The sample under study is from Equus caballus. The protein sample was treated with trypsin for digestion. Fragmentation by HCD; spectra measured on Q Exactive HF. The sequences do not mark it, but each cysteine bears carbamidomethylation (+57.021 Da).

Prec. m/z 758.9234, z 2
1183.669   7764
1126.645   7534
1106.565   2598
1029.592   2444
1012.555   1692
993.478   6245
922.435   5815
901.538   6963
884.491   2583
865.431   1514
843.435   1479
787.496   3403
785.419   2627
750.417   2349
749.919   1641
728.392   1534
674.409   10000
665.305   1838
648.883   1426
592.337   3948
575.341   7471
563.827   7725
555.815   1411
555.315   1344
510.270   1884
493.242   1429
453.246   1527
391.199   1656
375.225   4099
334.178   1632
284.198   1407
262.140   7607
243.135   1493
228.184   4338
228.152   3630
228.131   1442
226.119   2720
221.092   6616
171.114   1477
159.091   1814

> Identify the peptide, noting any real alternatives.
YGLGPQNIVSLIDK
P(correct): 0.99

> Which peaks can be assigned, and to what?
y2 at 262.140, y3 at 375.225, y5 at 575.341, y6 at 674.409, y7 at 787.496, y8 at 901.538, y9 at 1029.592, y10 at 1126.645, y10++ at 563.827, y11 at 1183.669, y11++ at 592.337, y12++ at 648.883, b2 at 221.092, b3 at 334.178, b4 at 391.199, b8 at 843.435, y10-NH3++ at 555.315, prec-H2O++ at 749.919, prec-NH3++ at 750.417, internal GL at 171.114, internal PQ at 226.119, internal PQNI at 453.246, y10-NH3++ 13C at 555.815

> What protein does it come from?
Lipocalin 9 (LCN9, F7AXE4), residues 160 to 173.

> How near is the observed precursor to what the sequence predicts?
The mass error is +1.7 ppm, as the calculated m/z is 758.9221.

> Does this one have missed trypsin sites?
No.